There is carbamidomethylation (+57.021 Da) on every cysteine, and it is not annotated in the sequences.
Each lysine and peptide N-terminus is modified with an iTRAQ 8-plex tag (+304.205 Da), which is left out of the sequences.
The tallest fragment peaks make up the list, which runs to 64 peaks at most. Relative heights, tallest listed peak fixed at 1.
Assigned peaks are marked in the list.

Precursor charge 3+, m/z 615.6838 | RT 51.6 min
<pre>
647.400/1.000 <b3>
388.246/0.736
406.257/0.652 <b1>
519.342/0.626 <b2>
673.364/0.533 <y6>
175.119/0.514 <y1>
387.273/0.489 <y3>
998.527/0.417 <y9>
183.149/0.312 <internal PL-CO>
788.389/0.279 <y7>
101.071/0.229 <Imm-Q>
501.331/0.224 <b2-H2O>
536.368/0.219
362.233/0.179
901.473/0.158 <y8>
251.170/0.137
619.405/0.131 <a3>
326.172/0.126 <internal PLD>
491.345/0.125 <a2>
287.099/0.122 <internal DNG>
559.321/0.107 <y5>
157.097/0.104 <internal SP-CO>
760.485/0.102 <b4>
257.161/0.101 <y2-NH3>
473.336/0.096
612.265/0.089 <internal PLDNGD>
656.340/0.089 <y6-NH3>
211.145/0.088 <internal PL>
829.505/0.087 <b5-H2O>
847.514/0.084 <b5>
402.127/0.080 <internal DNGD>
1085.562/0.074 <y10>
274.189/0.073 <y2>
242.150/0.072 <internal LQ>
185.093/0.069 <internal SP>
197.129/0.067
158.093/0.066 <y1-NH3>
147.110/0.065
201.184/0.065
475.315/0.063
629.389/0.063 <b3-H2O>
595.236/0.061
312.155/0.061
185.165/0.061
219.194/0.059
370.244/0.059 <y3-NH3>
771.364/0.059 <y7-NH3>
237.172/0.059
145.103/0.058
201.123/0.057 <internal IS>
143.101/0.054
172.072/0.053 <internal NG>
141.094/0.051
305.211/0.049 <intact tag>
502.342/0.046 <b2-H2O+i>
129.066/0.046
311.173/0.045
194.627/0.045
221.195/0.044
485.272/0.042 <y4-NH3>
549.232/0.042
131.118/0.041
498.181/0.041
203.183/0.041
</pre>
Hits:
1. TLQISPLDNGDLVR: 99%
Molecular formula: C73[13C]7H137N22[15N]O26
Monoisotopic mass: 1844.0310 Da
Backbone bonds with an ion: 12 of 13
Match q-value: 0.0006
Stretches of unproven order: G10-D11

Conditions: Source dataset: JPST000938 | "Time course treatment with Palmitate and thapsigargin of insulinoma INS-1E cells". The sample comes from Rattus rattus. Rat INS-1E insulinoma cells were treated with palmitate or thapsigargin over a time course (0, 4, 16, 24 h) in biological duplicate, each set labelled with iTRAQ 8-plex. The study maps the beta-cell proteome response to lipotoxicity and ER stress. Experimental condition: material: INS-1E insulinoma cells; strain: INS-1E. Protease: trypsin. Instrument: LTQ Orbitrap Velos; fragmentation: HCD.